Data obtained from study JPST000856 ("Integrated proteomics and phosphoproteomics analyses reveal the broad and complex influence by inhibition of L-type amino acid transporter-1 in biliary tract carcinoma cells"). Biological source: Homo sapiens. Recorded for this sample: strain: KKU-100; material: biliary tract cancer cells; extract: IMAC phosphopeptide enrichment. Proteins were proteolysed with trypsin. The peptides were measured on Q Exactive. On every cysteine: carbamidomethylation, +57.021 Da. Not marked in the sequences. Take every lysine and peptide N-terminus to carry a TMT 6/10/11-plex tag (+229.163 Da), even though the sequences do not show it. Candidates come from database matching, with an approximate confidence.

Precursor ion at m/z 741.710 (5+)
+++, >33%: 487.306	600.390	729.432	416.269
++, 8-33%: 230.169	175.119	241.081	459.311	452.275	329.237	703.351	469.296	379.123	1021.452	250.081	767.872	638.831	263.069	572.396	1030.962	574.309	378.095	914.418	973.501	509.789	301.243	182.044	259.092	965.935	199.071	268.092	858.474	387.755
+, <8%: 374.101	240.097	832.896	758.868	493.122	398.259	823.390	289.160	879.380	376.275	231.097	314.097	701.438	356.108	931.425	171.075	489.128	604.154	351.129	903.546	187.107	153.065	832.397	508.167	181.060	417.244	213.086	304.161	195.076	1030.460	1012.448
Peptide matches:
1. VSALEEDM(+15.99)DDVES(+79.97)S(+79.97)EEEEEEDEKLER (99%)
PTMs: oxidation on M8, phosphorylation on S13 and phosphorylation on S14
Chemical formula: C138[13C]8H234N32[15N]2O71P2S
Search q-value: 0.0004
From protein: Pre-mRNA-splicing factor 38A (PRPF38A, Q8NAV1)
Location: 181-206
Taxon: Homo sapiens
Observed mass: 3703.514 Da
Residues the ladder does not order: M8-E15
Matched peaks:
175.119 y1
230.169 tag ion
231.097 internal EE-CO
241.081 internal EE-H2O
259.092 internal EE
263.069 internal DM(+15.99)
301.243 a1
304.161 y2
329.237 b1
378.095 internal DM(+15.99)D
387.755 y4^2
398.259 b2-H2O
416.269 b2
417.244 y3
452.275 y5^2
459.311 a3
469.296 b3-H2O
487.306 b3
493.122 internal DM(+15.99)DD
509.789 y6^2
572.396 a4
574.309 y7^2
600.390 b4
638.831 y8^2
701.438 a5
703.351 y9^2
729.432 b5
758.868 y10-H2O^2
767.872 y10^2
823.390 y11-H2O^2
832.397 y11^2
832.896 y11^2+i
858.474 b6
903.546 y5
931.425 y13-H3PO4^2
973.501 b7